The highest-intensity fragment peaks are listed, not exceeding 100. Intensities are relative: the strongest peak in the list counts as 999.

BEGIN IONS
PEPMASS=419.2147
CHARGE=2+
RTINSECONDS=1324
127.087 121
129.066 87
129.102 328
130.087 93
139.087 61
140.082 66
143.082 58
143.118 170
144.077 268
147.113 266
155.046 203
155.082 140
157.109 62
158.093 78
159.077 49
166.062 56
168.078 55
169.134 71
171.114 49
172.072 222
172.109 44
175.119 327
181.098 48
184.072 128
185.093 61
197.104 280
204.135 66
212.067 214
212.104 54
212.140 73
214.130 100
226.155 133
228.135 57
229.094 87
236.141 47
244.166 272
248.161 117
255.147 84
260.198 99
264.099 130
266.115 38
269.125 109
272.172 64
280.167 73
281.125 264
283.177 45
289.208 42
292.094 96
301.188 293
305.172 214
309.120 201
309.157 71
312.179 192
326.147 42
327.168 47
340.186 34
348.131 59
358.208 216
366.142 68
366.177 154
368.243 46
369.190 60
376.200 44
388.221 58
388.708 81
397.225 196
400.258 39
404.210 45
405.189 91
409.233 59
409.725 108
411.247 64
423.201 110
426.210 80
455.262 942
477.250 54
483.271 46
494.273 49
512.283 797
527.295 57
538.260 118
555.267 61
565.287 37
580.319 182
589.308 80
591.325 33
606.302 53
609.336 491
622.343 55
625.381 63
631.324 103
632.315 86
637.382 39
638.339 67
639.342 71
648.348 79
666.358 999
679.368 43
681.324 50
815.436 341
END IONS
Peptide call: [Carbamyl]-QGPGPGGPK (99%)
Modifications: carbamylation on the N-terminus
Molecular formula: C35H56N12O12
Calculated mass: 836.4141 Da
Mass error: +0.9 ppm
Bond coverage: 8 of 8
Source protein: Splicing factor, proline- and glutamine-rich (SFPQ, P23246)
Location: 200-208
Protein's organism: Homo sapiens
Neutral mass: 836.415 Da
What each peak is: {"147.11": "y1", "244.17": "y2", "301.19": "y3", "358.21": "y4", "455.26": "y5", "228.14": "y5(2+)", "512.28": "y6", "609.34": "y7", "305.17": "y7(2+)", "666.36": "y8", "172.07": "b1", "229.09": "b2", "326.15": "b3", "129.10": "y1-H2O", "130.09": "y1-NH3", "226.16": "y2-H2O", "283.18": "y3-H2O", "212.07": "b2-NH3", "309.12": "b3-NH3", "366.14": "b4-NH3", "144.08": "a1", "127.09": "internal-GP-CO", "155.08": "internal-GP", "212.10": "internal-GPG", "269.13": "internal-GPGG", "309.16": "internal-GPGP", "366.18": "internal-PGPGG"}

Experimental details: Sample origin: Homo sapiens. Experimental condition: clinical group: histologically normal; time: fetal; material: brain; extract: basic reversed-phase peptide fractionation; method: basic reversed-phase fractionation, LTQ Orbitrap Elite; fraction: 15. The digest was prepared with trypsin. Precursors were fragmented using HCD.